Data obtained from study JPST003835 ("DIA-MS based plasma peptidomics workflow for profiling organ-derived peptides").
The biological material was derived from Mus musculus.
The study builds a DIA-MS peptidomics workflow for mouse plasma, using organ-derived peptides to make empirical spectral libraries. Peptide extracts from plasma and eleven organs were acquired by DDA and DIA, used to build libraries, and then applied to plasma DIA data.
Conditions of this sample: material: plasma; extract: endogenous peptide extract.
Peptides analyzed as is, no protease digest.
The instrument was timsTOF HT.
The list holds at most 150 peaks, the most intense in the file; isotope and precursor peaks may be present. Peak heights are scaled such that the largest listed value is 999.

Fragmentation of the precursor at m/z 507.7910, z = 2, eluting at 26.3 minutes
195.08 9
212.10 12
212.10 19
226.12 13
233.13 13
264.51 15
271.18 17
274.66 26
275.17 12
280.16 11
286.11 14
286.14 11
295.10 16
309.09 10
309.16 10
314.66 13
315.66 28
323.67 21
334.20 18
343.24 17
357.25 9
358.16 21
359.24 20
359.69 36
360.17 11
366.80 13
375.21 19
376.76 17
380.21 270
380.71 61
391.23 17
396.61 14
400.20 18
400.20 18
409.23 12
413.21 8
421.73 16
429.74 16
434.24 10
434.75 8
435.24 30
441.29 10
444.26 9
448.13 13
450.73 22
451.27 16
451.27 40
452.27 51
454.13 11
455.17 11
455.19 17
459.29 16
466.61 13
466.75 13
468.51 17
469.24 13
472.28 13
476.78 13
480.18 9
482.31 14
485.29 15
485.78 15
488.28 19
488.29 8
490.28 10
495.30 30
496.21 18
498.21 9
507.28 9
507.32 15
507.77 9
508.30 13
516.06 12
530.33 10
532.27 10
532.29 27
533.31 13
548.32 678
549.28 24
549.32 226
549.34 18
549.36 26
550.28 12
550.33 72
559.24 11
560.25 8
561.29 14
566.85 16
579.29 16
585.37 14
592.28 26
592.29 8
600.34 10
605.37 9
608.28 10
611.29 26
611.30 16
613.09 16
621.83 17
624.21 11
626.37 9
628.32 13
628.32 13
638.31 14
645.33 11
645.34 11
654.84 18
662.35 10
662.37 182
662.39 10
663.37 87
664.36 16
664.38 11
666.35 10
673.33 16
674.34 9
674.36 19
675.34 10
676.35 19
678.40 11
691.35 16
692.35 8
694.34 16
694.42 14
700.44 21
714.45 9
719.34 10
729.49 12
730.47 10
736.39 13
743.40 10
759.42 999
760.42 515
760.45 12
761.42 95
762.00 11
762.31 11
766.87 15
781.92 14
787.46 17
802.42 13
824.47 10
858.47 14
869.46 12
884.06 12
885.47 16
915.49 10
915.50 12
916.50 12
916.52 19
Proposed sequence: VGVPNPYRL, 99%
Chemical formula: C47H75N13O12 | Calculated monoisotopic mass: 1013.5658 Da | Precursor mass error: +1.6 ppm | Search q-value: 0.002 | Species: Mus musculus | Neutral mass: 1013.567 Da | Order not shown by the fragments: Y7-L9
Ion assignments: 451.27 y3 | 548.32 y4 | 662.37 y5 | 759.42 y6 | 380.21 y6^2 | 858.47 y7 | 429.74 y7^2 | 915.50 y8 | 271.18 y2-NH3 | 434.24 y3-NH3 | 645.34 y5-NH3 | 212.10 internal-PN | 309.16 internal-PNP | 628.32 internal-PNPYR | 380.71 y6^2+i | 549.32 y4+i | 663.37 y5+i | 760.42 y6+i | 761.42 y6+2i